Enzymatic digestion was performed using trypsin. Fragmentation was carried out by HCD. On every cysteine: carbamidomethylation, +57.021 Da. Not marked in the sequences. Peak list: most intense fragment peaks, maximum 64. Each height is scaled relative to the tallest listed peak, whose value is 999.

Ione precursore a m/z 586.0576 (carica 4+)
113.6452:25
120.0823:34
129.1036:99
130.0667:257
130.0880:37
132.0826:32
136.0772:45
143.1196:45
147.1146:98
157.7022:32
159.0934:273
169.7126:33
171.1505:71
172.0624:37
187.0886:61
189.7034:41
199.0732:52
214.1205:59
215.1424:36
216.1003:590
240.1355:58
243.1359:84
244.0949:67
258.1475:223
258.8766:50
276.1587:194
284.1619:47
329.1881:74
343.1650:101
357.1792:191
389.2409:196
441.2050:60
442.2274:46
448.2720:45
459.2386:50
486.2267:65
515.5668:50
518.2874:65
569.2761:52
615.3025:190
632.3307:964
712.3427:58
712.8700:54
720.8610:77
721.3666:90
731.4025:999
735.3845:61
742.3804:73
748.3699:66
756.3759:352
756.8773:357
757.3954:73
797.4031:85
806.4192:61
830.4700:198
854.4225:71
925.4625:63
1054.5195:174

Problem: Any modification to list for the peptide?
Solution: No, none to report.

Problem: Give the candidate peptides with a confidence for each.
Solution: TNLESLKHEMAWAVVNEIEK, 0.99

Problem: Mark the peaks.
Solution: y_1 at 147.11; y_2 at 276.16; y_3 at 389.24; y_4 at 518.29; y_5 at 632.33; y_6 at 731.40; y_7 at 830.47; b_2 at 216.10; b_3 at 329.19; b_12^2 at 720.86; b_13^2 at 756.38; y_1-H2O at 129.10; y_1-NH3 at 130.09; y_2-H2O at 258.15; y_5-NH3 at 615.30; b_2-NH3 at 199.07; b_4-NH3 at 441.21; b_12-NH3^2 at 712.34; b_14-NH3^2 at 797.40; int. VN at 214.12; int. LE-CO at 215.14; int. LE at 243.14; int. NE at 244.09; int. VNE at 343.17; int. NLE at 357.18; int. NEIE at 486.23; immonium W at 159.09; b_12^2+i at 721.37; b_13^2+i at 756.88

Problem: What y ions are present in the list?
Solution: y1, y2, y3, y4, y5, y6 and y7.

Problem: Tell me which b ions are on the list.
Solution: b2, b3, b12 and b13.

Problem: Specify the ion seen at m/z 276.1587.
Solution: The peak at m/z 276.1587 is assigned to y_2, which represents the last 2 residues (EK), charge 1+.

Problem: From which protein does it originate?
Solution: Structural maintenance of chromosomes protein 6 (SMC6, Q96SB8), residues 269 to 288.